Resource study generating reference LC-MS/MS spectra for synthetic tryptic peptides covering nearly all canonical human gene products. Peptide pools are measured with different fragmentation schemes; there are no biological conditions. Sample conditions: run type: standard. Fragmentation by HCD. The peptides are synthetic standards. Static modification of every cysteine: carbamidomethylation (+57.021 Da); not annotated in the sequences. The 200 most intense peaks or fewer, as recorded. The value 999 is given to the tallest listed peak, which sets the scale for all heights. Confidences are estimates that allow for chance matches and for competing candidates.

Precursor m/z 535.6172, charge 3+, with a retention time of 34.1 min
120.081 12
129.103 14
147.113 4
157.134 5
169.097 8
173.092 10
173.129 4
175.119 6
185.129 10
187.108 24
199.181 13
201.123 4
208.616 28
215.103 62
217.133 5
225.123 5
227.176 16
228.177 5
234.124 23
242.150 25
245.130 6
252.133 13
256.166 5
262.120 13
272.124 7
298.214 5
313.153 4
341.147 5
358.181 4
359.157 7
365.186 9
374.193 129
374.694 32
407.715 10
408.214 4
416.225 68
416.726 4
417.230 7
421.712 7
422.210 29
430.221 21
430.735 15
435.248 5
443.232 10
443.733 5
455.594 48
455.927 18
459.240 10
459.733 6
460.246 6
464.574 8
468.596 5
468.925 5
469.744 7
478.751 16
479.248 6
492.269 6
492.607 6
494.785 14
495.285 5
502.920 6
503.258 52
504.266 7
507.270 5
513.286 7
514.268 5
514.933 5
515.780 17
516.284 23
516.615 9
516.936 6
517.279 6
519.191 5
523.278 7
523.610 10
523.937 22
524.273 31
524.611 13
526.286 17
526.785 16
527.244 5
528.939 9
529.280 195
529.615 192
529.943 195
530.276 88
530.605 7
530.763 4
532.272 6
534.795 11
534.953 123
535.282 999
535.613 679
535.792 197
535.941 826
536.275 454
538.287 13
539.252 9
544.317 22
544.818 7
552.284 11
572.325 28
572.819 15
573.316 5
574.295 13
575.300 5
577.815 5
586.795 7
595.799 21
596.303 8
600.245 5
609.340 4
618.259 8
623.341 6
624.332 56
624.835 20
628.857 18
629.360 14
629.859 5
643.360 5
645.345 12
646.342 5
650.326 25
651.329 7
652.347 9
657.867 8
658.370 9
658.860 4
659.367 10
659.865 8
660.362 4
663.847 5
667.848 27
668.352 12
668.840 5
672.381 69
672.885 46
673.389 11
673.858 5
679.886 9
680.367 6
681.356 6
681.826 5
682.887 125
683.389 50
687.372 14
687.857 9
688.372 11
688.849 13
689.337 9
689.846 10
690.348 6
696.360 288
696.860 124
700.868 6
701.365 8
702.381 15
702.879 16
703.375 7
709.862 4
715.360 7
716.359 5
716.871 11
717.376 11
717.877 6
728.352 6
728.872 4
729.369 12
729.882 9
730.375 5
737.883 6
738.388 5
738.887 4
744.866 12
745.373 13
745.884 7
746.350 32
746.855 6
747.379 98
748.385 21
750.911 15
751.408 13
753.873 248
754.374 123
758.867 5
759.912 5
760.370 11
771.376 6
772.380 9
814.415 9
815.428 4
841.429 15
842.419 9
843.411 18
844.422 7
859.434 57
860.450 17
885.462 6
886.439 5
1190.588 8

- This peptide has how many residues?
  A total of 15 residues.

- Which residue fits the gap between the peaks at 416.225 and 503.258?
  A residue mass of 87.032, that of serine (S), matches the observed gap of 87.033.

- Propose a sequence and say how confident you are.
  VNGSCVKIPFSPGSR
Est. probability: 90%

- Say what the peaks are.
  imm. F = 120.081 | y1 = 175.119 | y4²⁺ = 208.616 | y5²⁺ = 252.133 | b4-NH3 = 341.147 | y7-H2O²⁺ = 365.186 | y7²⁺ = 374.193 | y7²⁺ 13C = 374.694 | y4 = 416.225 | y4 13C = 417.230 | y8²⁺ = 430.735 | y13³⁺ = 464.574 | b9-NH3²⁺ = 469.744 | y9²⁺ = 494.785 | y9²⁺ 13C = 495.285 | y5 = 503.258 | prec³⁺ = 535.613 | y10²⁺ = 544.317 | y10²⁺ 13C = 544.818 | b11-NH3²⁺ = 586.795 | b6-NH3 = 600.245 | y11²⁺ = 624.332 | y11²⁺ 13C = 624.835 | y6 = 650.326 | y6 13C = 651.329 | y12²⁺ = 667.848 | y12²⁺ 13C = 668.352 | y13²⁺ = 696.360 | y13²⁺ 13C = 696.860 | a7 = 717.376 | y7-H2O = 729.369 | y7-H2O 13C = 730.375 | y14-NH3²⁺ = 744.866 | b7 = 745.373 | y7 = 747.379 | y7 13C = 748.385 | b8-NH3 = 841.429